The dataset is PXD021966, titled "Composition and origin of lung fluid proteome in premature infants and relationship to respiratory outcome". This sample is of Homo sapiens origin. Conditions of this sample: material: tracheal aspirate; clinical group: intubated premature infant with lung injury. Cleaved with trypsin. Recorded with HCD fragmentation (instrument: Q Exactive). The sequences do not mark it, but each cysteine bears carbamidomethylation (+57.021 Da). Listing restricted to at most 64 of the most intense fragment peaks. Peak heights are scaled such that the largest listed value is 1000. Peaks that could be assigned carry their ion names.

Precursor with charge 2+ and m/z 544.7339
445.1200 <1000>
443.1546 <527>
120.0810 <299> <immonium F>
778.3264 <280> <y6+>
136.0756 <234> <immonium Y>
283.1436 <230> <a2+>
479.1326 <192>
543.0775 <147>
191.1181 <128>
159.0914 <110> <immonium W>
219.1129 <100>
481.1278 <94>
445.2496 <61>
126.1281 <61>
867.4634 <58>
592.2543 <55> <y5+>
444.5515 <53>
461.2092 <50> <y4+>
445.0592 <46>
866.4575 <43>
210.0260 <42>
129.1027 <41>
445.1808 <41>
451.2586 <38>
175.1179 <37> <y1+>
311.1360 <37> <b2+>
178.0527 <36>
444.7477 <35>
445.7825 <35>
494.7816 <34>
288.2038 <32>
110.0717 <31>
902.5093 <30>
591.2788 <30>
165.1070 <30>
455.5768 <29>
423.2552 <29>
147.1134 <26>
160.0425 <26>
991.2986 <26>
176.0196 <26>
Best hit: YFWMNGDR, 0.70
Observed mass: 1087.453 Da